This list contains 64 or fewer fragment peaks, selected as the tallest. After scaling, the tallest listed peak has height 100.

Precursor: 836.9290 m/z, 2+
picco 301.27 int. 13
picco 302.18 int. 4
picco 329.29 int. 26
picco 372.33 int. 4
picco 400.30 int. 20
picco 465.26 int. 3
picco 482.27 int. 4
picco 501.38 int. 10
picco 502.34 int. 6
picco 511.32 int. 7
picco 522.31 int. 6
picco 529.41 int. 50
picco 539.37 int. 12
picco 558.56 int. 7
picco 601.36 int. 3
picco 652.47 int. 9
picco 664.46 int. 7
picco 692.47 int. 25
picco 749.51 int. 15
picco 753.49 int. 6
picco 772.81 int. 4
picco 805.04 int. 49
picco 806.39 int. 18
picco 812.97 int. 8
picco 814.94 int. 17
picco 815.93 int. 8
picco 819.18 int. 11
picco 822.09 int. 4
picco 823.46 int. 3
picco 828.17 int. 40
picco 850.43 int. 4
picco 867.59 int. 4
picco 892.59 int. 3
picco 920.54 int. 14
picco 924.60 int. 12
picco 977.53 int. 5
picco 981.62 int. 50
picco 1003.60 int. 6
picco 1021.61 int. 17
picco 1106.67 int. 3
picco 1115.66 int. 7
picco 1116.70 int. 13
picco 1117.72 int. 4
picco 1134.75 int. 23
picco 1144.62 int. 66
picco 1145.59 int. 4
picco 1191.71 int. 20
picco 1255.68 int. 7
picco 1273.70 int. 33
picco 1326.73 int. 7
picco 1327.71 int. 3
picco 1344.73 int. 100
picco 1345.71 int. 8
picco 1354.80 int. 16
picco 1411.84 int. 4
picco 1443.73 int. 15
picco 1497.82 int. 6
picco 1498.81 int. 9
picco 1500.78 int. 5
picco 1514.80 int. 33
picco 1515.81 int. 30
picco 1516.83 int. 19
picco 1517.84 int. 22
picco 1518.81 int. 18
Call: [TMT6plex]-VAEYGGNTLGYGSR
Est. probability: 0.99
Elemental formula: C70[13C]4H114N19[15N]O24
Backbone bonds with an ion: 13 of 13
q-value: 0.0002
Protein: Probable E3 ubiquitin-protein ligase HECTD4 (HECTD4, Q9Y4D8)
Order taken from the database: none
Marked peaks:
  1344.73 y13
  1144.62 y11
  981.62 y10
  529.41 b3
  828.17 p-H2O^2
  1273.70 y12
  329.29 b1
  692.47 b4
  1134.75 b9
  1191.71 b10
  400.30 b2
  806.39 b6
  1021.61 b8
  1354.80 b11
  749.51 b5
  920.54 b7
  301.27 a1 or y3-H2O
  1116.70 b9-H2O
  539.37 y5
  924.60 y9
  501.38 a3
  1498.81 b13
  652.47 y6
  1345.71 y13+i
  664.46 a4
  1255.68 y12-H2O
  511.32 b3-H2O
  522.31 y5-NH3
  1003.60 b8-H2O
  753.49 y7
  1145.59 y11+i
  867.59 y8
  1411.84 b12
  850.43 y8-NH3
  372.33 a2
  482.27 y4
  1106.67 a9
  892.59 a7
  465.26 y4-NH3

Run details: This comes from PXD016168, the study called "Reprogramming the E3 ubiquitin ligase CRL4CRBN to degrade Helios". Material from Homo sapiens was analysed. Recorded for this sample: run type: fraction series; strain: Jurkat; material: cells; health: T-cell acute lymphoblastic leukemia cell line; time: 4 hours; tmt channels: vehicle (DMSO) x3, ALV1 1 µM, ALV2 1 µM; fraction: 20. Digested with trypsin. Peptides were fragmented with CID and the spectra were recorded on Orbitrap Fusion Lumos. MS2 resolution: low (0.5 m/z tolerance).